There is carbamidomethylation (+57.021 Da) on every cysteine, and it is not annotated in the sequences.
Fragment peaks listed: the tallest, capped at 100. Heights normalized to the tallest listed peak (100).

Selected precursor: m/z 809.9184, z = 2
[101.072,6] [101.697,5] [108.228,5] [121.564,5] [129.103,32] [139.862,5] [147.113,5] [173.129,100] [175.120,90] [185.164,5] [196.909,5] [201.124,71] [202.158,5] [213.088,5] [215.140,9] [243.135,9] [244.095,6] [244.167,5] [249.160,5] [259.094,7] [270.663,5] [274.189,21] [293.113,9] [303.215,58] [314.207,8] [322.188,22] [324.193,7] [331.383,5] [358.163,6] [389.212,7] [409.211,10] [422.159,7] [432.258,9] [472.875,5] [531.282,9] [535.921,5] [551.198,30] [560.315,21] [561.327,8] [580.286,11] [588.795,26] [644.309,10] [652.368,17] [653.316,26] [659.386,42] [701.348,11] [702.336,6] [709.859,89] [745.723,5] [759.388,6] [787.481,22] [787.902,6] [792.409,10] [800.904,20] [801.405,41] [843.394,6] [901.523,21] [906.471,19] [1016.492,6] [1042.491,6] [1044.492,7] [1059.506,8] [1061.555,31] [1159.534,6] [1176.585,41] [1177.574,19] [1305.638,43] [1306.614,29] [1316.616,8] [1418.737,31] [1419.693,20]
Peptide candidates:
1. TVIEDCNKVQEKR [99%]
PTMs: only the fixed ones | Precursor mass error: +4.8 ppm | Explained intensity: 63% | Bond coverage: 12 of 12 | Protein: Kinetochore protein Nuf2 (NUF2, Q9BZD4) | Observed mass: 1617.822 Da | Residues the ladder does not order: none
Fragment ions: Q immonium 101.07; a_2 173.13; y_1 175.12; b_2 201.12; internal-IE-CO 215.14; internal-IE 243.14; y_2 303.22; b_3 314.21; internal-IED 358.16; y_3 432.26; y_8++ 531.28; y_4 560.32; y_9-NH3++ 580.29; y_9++ 588.80; y_10-H2O++ 644.31; y_10++ 653.32; y_5 659.39; y_11-NH3++ 701.35; y_11++ 709.86; y_12++ 759.39; y_6 787.48; precursor-H2O++ 800.90; precursor-NH3++ 801.41; y_7 901.52; b_9-NH3 1042.49; y_8 1061.56; y_9 1176.59; b_11 1316.62

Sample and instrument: The sample was prepared from Homo sapiens. The sample: material: cell line; strain: IOSE397. Digestion enzyme: trypsin. Frag. method: HCD.